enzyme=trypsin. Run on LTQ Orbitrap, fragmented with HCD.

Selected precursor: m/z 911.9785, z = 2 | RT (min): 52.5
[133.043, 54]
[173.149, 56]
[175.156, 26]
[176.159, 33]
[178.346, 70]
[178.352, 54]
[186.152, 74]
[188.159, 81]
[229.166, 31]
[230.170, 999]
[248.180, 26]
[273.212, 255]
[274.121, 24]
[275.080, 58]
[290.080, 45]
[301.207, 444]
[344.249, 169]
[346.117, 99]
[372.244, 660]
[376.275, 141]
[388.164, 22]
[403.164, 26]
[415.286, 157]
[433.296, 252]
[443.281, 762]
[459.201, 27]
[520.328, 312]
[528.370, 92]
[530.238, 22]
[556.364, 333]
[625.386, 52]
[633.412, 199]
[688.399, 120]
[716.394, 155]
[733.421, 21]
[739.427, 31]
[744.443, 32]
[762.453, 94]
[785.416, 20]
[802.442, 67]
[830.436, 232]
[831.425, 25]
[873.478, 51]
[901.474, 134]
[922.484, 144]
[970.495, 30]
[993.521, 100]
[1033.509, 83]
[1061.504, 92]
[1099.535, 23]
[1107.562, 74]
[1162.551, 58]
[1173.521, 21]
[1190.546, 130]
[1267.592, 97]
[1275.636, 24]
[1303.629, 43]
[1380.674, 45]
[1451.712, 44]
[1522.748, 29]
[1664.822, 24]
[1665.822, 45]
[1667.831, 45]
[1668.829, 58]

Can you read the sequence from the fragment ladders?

From precursor m/z 911.9785 and charge 2+, the neutral mass comes to 1821.942 Da.

y ions in order from the C-terminus, measured from water plus a proton (19.018):
y1 376.275: +357.257 = K(+229.16)
y2 433.296: +57.021 = G
y3 520.328: +87.032 = S
y4 633.412: +113.084 = L/I
y5 762.453: +129.041 = E
y6 922.484: +160.031 = C(+57.02)
y7 993.521: +71.037 = A
y8 1107.562: +114.041 = N
y9 1267.592: +160.030 = C(+57.02)
y10 1380.674: +113.082 = L/I
y11 1451.712: +71.038 = A
y12 1522.748: +71.036 = A
Between the last y ion and the whole peptide (MH+): 300.20 = A with the terminal +229.16

The b series is read from the N-terminus and starts from a proton (1.007):
b1 301.207: +300.200 = A with the terminal +229.16
b2 372.244: +71.037 = A
b3 443.281: +71.037 = A
b4 556.364: +113.083 = L/I
b5 716.394: +160.030 = C(+57.02)
b6 830.436: +114.042 = N
b7 901.474: +71.038 = A
b8 1061.504: +160.030 = C(+57.02)
b9 1190.546: +129.042 = E
b10 1303.629: +113.083 = L/I
From the final b ion to the whole peptide (MH+ minus water): 501.31 = a stretch that the mass alone does not identify

The match is the peptide (+229.16)-AAALC(+57.02)NAC(+57.02)ELSGK(+229.16). Its calculated mass is 1821.948 Da. Caveat: nothing in these steps tells L from I.

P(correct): 99%
Peak annotations: 230.170 -> intact tag, 443.281 -> b3, 372.244 -> b2, 301.207 -> b1, 556.364 -> b4, 520.328 -> y3, 273.212 -> a1, 433.296 -> y2, 830.436 -> b6, 633.412 -> y4, 344.249 -> a2, 415.286 -> a3, 716.394 -> b5, 922.484 -> y6, 376.275 -> y1, 901.474 -> b7, 1190.546 -> b9, 688.399 -> a5, 993.521 -> y7, 346.117 -> C(+57.02)NA internal, 1267.592 -> y9, 762.453 -> y5, 1061.504 -> b8, 528.370 -> a4, 1033.509 -> a8, 1107.562 -> y8, 802.442 -> a6, 275.080 -> C(+57.02)N internal, 1162.551 -> a9, 133.043 -> immonium C(cam), 873.478 -> a7, 1380.674 -> y10, 290.080 -> C(+57.02)E internal, 1451.712 -> y11, 1303.629 -> b10, 744.443 -> y5-H2O, 1522.748 -> y12, 459.201 -> ALC(+57.02)N internal, 403.164 -> C(+57.02)EL internal, 1275.636 -> a10, 274.121 -> LC(+57.02) internal, 388.164 -> LC(+57.02)N internal, 1173.521 -> b9-NH3